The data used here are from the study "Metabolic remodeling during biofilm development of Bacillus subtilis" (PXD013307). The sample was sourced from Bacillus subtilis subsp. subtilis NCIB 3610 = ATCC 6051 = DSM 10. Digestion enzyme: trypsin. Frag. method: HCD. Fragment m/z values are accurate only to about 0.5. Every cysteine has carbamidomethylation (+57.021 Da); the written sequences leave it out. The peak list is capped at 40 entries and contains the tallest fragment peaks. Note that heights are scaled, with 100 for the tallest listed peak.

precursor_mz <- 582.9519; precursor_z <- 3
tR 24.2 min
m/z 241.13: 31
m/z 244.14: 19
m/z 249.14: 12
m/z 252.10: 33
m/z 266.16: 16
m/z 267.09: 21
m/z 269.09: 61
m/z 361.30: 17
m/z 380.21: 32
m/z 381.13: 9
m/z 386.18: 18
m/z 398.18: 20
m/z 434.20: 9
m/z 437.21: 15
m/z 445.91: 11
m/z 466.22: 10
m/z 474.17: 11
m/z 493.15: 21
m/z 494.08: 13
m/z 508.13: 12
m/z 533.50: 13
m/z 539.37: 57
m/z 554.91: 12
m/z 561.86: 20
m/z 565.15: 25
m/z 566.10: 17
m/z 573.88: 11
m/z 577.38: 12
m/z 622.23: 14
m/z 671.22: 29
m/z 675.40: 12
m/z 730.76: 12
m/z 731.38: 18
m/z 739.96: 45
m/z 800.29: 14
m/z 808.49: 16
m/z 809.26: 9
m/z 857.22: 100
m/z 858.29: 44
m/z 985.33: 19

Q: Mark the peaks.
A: y3 +SVR at 361.30; y4 +F at 508.13; y5 +Y at 671.22; y6 +E at 800.29; y7 +G at 857.22; y8 +K at 985.33; y9(2+) +H at 561.86; y11(2+) +LN at 675.40; y12(2+) +E at 739.96; y13(2+) +H at 808.49; b2 +MH at 269.09; b3 +E at 398.18; b7(2+) at 445.91; b8(2+) +G at 474.17; a2 at 241.13; y8(2+) or b4-18 at 493.15; y7 iso1 at 858.29

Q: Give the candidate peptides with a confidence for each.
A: MHELNHKGEYFSVR (confidence 0.99)

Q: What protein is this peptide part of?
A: N-acetyl-S-(2-succino)cysteine monooxygenase (scmK, P54950), residues 187 to 200.